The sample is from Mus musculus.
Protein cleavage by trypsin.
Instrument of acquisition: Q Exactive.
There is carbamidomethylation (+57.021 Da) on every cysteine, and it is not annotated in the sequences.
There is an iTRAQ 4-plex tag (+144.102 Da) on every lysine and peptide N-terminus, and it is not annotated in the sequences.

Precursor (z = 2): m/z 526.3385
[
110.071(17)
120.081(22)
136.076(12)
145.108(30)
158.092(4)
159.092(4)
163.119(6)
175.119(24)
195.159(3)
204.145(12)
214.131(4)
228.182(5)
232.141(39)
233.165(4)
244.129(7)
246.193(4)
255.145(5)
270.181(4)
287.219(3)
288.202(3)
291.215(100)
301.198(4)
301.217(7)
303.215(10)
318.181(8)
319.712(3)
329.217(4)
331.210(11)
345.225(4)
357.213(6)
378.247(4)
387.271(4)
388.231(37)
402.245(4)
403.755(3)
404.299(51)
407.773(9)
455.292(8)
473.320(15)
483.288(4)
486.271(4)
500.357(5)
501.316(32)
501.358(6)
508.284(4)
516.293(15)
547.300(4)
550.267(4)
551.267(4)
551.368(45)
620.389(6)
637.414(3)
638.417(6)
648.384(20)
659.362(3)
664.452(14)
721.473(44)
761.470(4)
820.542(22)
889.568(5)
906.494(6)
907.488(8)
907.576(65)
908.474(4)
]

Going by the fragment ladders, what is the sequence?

The precursor's neutral mass is 1050.662 Da, given m/z 526.3385 and charge 2+.

y ions: C-terminus first, starting mass water plus a proton (19.018):
y1 291.215: +272.197 = K(+144.10)
y2 404.299: +113.084 = L/I
y3 551.368: +147.069 = F
y4 664.452: +113.084 = L/I
y5 721.473: +57.021 = G
y6 820.542: +99.069 = V
Final y -> MH+: 231.13 = S with the terminal +144.10

Here is the b series, read from the N-terminus and starting from a proton (1.007):
b1 232.141: +231.134 = S with the terminal +144.10
b2 331.210: +99.069 = V
b3 388.231: +57.021 = G
b4 501.316: +113.085 = L/I
b5 648.384: +147.068 = F
b6 761.470: +113.086 = L/I
(MH+ - H2O) less the final b ion: 272.19 = K(+144.10)

With a calculated mass of 1050.668 Da, SVGLFIK is the matched peptide. The steps do not tell L from I, so the letters chosen there are not shown by the ladders.

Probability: 0.99
Fragment ions: [(291.215, "y1"), (404.299, "y2"), (551.368, "y3"), (664.452, "y4"), (721.473, "y5"), (820.542, "y6"), (232.141, "b1"), (331.210, "b2"), (388.231, "b3"), (501.316, "b4"), (648.384, "b5"), (761.470, "b6"), (387.271, "y2-NH3"), (204.145, "a1"), (303.215, "a2"), (473.320, "a4"), (620.389, "a5"), (270.181, "internal-VGL"), (318.181, "internal-GLF"), (120.081, "imm F"), (145.108, "intact tag")]